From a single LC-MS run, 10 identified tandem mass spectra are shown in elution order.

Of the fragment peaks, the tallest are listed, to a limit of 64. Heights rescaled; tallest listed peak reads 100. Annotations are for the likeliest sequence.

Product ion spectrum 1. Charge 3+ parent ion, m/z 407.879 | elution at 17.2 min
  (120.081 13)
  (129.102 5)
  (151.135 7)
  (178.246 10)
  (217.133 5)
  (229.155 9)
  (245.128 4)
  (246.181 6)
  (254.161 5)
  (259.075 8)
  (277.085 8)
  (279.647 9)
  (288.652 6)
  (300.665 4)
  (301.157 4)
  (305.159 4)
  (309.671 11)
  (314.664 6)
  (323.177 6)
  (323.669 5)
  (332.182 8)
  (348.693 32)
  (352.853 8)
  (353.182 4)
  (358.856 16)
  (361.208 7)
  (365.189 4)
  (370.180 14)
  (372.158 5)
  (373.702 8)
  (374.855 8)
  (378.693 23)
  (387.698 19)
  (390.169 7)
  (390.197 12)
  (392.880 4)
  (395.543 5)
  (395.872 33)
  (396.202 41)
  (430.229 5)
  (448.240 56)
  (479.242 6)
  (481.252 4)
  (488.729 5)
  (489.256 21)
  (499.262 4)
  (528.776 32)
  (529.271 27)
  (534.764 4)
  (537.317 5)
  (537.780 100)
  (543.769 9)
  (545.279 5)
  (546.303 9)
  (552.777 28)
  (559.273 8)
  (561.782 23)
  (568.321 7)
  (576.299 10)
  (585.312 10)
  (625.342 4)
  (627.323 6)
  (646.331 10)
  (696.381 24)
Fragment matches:
246.18: y2
361.21: y3
448.24: y4
576.30: y5
288.65: y5²⁺
489.26: y9²⁺
537.78: y10²⁺
358.86: y10³⁺
245.13: b2
545.28: b5
646.33: b6
323.67: b6²⁺
387.70: b7²⁺
488.73: b9²⁺
552.78: b10²⁺
229.16: y2-NH3
430.23: y4-H2O
559.27: y5-NH3
279.65: y5-H2O²⁺
528.78: y10-H2O²⁺
529.27: y10-NH3²⁺
314.66: b6-H2O²⁺
378.69: b7-H2O²⁺
543.77: b10-H2O²⁺
217.13: a2
254.16: internal PR
499.26: internal PRSGT
627.32: internal PRSGTQ
120.08: Imm-F
Candidate peptides:
* FPRSGTQSDKV, probability 0.99
Molecular formula: C52H84N16O18
Share of listed intensity explained: 56%
Backbone bonds with an ion: 8 of 10
Measured neutral mass: 1220.615 Da
Order taken from the database: R3-G5

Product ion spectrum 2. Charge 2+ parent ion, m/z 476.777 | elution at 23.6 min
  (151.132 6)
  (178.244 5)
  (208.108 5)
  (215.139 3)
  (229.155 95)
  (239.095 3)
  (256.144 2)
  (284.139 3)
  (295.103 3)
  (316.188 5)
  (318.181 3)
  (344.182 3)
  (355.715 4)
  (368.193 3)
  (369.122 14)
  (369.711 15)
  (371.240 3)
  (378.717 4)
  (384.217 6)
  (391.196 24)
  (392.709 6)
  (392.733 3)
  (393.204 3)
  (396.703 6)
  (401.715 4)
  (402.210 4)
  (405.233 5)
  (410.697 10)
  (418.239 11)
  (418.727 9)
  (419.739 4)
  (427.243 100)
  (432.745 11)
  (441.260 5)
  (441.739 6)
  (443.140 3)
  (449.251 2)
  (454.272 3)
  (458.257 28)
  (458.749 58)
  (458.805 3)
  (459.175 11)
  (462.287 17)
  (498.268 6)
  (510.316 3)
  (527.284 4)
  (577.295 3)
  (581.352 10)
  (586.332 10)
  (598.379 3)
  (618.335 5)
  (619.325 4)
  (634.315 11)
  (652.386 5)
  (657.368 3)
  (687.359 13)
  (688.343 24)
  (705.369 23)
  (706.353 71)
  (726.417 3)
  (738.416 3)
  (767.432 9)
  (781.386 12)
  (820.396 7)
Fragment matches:
215.14: y2
371.24: y3
598.38: y5
392.73: y6²⁺
441.26: y7²⁺
738.42: b6
369.71: b6²⁺
418.24: b7²⁺
510.32: y4-NH3
581.35: y5-NH3
767.43: y6-NH3
384.22: y6-NH3²⁺
432.75: y7-NH3²⁺
Candidate peptides:
* APWARRPV, probability 0.90
Molecular formula: C44H69N15O9
Share of listed intensity explained: 11%
Backbone bonds with an ion: 6 of 7
Measured neutral mass: 951.539 Da
Order taken from the database: A4-R5
Probable second peptide in the scan: GLFGNSQTK, 2+, precursor 476.25. Ions: b3 318.18, y5 577.30, y6 634.32, y7 781.39

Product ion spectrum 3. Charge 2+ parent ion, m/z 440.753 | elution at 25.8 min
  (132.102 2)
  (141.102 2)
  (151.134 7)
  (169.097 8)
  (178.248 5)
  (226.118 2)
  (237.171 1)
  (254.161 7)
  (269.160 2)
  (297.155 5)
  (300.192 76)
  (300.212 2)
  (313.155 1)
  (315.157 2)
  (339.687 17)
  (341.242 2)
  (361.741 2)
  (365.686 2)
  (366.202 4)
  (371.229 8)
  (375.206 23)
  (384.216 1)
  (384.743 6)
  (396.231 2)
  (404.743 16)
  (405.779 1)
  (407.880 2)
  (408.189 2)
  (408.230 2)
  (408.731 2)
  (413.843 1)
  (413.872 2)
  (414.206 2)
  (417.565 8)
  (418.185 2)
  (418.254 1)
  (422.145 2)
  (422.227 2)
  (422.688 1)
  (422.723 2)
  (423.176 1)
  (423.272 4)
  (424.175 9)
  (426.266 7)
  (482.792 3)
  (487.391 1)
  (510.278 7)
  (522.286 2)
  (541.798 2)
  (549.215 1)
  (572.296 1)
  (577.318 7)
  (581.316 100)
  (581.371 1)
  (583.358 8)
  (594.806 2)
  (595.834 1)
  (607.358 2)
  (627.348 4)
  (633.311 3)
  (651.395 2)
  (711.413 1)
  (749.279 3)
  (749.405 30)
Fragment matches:
132.10: y1
300.19: y3
371.23: y4
627.35: y7
254.16: b2
510.28: b5
581.32: b6
339.69: b7²⁺
749.41: b8
375.21: b8²⁺
366.20: b8-H2O²⁺
141.10: internal AP-CO
169.10: internal AP
Candidate peptides:
* RPNAAAPAL, probability 0.98
Molecular formula: C38H65N13O11
Share of listed intensity explained: 66%
Backbone bonds with an ion: 5 of 8
Measured neutral mass: 879.491 Da
Order taken from the database: R1-P2, N3-A5

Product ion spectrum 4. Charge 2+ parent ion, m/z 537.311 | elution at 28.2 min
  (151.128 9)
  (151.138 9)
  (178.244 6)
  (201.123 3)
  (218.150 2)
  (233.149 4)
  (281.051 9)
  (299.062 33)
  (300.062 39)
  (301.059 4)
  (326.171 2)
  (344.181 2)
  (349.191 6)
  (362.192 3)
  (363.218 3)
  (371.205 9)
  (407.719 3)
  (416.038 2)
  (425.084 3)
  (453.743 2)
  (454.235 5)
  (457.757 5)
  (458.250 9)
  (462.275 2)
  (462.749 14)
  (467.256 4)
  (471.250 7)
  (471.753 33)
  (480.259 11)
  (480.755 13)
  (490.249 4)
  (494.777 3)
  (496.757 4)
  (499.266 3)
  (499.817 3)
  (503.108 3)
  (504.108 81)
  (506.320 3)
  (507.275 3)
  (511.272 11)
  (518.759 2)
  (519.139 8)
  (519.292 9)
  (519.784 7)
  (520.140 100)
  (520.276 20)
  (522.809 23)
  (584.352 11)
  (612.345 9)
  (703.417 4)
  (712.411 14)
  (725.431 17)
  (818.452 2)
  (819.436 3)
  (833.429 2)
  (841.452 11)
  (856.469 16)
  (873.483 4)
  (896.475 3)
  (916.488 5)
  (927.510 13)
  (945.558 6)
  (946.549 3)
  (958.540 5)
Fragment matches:
218.15: y2
349.19: y3
462.28: y4
703.42: y6
818.45: y7
371.21: b3
499.27: b4
612.35: b5
725.43: b6
363.22: b6²⁺
856.47: b7
927.51: b8
201.12: y2-NH3
584.35: a5
Candidate peptides:
* RVDQIIMAK, probability 0.90
Molecular formula: C46H84N14O13S
Share of listed intensity explained: 15%
Backbone bonds with an ion: 7 of 8
Measured neutral mass: 1072.607 Da
Order taken from the database: R1-V2

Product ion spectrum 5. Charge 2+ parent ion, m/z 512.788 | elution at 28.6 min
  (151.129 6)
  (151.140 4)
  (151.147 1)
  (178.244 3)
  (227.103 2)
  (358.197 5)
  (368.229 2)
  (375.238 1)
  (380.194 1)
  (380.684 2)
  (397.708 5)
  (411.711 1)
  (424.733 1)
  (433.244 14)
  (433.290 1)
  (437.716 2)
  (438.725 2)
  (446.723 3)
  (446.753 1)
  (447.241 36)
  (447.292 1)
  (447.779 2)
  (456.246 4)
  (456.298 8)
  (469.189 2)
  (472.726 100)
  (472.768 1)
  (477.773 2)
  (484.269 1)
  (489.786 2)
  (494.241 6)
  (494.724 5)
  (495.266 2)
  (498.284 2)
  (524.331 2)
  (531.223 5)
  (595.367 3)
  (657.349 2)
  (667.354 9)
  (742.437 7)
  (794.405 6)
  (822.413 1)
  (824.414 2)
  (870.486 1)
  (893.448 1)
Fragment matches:
368.23: y3
524.33: y4
595.37: y5
742.44: y6
657.35: b6
794.41: b7
397.71: b7²⁺
447.24: b8²⁺
438.73: b8-NH3²⁺
Candidate peptides:
* GPQFARHVL, probability 0.99
Molecular formula: C47H73N15O11
Share of listed intensity explained: 24%
Backbone bonds with an ion: 6 of 8
Measured neutral mass: 1023.561 Da
Order taken from the database: G1-Q3

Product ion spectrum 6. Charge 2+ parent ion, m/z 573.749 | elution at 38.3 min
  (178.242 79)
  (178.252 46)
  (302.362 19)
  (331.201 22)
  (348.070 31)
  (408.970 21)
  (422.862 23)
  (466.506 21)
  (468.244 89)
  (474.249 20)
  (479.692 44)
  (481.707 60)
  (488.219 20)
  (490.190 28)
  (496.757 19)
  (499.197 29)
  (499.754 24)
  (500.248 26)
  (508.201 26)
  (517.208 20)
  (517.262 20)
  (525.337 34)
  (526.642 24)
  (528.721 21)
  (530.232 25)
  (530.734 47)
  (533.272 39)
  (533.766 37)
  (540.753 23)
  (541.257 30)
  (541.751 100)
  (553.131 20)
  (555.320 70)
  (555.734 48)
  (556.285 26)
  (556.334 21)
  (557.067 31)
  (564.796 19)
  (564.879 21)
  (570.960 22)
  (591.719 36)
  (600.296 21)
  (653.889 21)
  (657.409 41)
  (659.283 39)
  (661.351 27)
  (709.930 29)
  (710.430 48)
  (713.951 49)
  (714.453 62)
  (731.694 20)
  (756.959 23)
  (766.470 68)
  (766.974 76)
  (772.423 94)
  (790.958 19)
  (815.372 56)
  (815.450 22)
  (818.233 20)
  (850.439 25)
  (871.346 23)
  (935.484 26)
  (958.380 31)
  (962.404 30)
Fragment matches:
659.28: y6
815.37: y8
962.40: y9
481.71: y9²⁺
530.23: y10²⁺
488.22: b5
871.35: b8
958.38: b9
479.69: b9²⁺
508.20: b10²⁺
499.20: b10-H2O²⁺
541.75: precursor-CH4SO²⁺
Candidate peptides:
* SPM[Oxidation]GVDHMSGL, probability 0.99
Molecular formula: C46H75N13O17S2
Share of listed intensity explained: 21%
Backbone bonds with an ion: 7 of 10
Measured neutral mass: 1145.483 Da
Order taken from the database: G4-V5, D6-M8

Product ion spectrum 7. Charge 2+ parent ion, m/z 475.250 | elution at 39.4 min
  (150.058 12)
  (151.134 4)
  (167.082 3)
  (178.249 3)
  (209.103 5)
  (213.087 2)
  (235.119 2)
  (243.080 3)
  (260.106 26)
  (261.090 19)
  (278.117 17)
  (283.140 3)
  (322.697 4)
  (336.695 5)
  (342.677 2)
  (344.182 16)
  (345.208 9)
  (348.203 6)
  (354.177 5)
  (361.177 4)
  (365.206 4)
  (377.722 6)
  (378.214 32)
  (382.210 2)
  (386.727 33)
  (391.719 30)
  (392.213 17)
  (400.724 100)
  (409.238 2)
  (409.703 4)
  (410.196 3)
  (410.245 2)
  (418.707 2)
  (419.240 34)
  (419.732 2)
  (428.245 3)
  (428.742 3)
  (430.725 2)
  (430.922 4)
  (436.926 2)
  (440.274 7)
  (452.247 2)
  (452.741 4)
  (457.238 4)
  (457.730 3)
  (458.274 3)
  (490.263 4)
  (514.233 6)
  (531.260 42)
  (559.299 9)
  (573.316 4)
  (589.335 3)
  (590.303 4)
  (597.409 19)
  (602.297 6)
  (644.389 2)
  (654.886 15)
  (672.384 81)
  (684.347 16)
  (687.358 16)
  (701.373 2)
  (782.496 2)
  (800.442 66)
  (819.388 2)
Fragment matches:
150.06: y1
278.12: y2
531.26: y5
602.30: y6
418.71: y8²⁺
348.20: b3
419.24: b4
573.32: b6
672.38: b7
336.70: b7²⁺
800.44: b8
400.72: b8²⁺
260.11: y2-H2O
261.09: y2-NH3
514.23: y5-NH3
819.39: y8-NH3
410.20: y8-NH3²⁺
391.72: b8-H2O²⁺
392.21: b8-NH3²⁺
644.39: a7
209.10: internal HA
235.12: internal PH
382.21: internal PGVQ
559.30: internal PHAPGV
Candidate peptides:
* LPHAPGVQM, probability 0.99
Molecular formula: C42H68N12O11S
Share of listed intensity explained: 66%
Backbone bonds with an ion: 6 of 8
Measured neutral mass: 948.485 Da
Order taken from the database: P2-H3, P5-G6

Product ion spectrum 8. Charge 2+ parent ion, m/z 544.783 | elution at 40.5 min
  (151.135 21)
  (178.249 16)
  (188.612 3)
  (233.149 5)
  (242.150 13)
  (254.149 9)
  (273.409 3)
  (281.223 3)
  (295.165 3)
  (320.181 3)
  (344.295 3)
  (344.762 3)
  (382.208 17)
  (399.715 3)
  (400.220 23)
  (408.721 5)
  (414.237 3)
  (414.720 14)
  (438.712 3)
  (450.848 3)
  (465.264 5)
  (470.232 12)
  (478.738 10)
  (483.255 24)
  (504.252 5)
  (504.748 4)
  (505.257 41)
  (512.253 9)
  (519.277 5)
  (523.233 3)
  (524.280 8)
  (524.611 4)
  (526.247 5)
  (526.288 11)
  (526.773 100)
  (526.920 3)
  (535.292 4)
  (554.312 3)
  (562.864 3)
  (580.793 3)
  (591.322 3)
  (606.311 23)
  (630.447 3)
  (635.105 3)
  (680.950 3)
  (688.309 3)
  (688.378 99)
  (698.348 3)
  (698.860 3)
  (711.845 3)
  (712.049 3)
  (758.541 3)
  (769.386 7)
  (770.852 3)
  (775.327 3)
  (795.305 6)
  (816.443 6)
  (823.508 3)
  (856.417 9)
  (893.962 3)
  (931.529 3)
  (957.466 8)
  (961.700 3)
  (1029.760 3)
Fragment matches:
233.15: y2
320.18: y3
519.28: y5
606.31: y6
483.26: b5
698.35: b7
769.39: b8
856.42: b9
957.47: b10
Candidate peptides:
* APSNLSQASTL, probability 0.90
Molecular formula: C45H77N13O18
Share of listed intensity explained: 14%
Backbone bonds with an ion: 6 of 10
Measured neutral mass: 1087.551 Da
Order taken from the database: A1-L5
Probable second peptide in the scan: GTLQPPFTAR, 2+, precursor 544.30. Ions: b4 400.22, y5 591.32, y6 688.38, y7 816.44

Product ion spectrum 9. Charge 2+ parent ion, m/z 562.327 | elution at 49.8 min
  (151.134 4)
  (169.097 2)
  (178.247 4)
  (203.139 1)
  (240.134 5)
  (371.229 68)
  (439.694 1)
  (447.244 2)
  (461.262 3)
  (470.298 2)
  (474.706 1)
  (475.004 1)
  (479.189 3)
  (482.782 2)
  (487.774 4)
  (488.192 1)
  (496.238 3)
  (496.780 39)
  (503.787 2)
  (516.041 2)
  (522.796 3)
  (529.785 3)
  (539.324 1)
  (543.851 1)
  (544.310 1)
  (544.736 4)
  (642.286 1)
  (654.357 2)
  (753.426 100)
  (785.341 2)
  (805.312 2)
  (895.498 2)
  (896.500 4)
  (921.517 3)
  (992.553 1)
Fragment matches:
203.14: y2
371.23: y4
470.30: y5
654.36: b6
753.43: b7
921.52: b9
461.26: b9²⁺
992.55: b10
496.78: b10²⁺
487.77: b10-H2O²⁺
169.10: internal PA
240.13: internal PAA
Candidate peptides:
* TPRDLAVPAAL, probability 0.90
Molecular formula: C50H86N14O15
Share of listed intensity explained: 82%
Backbone bonds with an ion: 4 of 10
Measured neutral mass: 1122.639 Da
Order taken from the database: T1-A6, P8-A9

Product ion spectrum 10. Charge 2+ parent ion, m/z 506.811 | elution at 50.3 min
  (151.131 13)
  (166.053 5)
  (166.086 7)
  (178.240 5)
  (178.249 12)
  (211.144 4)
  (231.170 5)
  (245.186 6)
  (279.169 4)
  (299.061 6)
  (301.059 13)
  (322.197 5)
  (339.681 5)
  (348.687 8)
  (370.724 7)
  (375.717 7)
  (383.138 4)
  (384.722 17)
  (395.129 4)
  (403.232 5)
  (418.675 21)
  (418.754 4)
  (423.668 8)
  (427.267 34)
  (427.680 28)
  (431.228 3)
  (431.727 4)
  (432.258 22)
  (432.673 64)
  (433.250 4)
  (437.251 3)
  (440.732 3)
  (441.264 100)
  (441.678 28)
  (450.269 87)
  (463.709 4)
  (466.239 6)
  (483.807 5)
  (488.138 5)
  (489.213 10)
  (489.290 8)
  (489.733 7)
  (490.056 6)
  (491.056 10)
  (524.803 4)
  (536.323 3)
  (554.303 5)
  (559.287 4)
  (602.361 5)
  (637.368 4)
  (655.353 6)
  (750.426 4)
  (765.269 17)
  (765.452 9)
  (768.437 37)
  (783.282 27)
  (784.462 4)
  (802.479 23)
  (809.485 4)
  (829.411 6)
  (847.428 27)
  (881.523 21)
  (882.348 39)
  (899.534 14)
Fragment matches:
245.19: y2
602.36: y5
802.48: y7
899.53: y8
450.27: y8²⁺
211.14: b2
768.44: b7
384.72: b7²⁺
881.52: b8
441.26: b8²⁺
784.46: y7-H2O
750.43: b7-H2O
375.72: b7-H2O²⁺
432.26: b8-H2O²⁺
655.35: internal PSIRNS
Candidate peptides:
* IPSIRNSIL, probability 0.95
Molecular formula: C45H81N13O13
Share of listed intensity explained: 41%
Backbone bonds with an ion: 5 of 8
Measured neutral mass: 1011.607 Da
Order taken from the database: S3-I4, R5-S7

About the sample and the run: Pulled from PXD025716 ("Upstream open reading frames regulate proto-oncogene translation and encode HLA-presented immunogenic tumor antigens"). The analysed material came from Homo sapiens. Recorded for this sample: material: CD34-enriched hematopoietic progenitor cells from mobilized blood; clinical group: benign (no hematological malignancy); extract: HLA class I peptides (W6/32 immunoaffinity); method: nano-LC-MS/MS, Orbitrap Fusion Lumos, CID, positive. The peptides went into the measurement without being digested by a protease. The technique used to fragment the peptides was CID.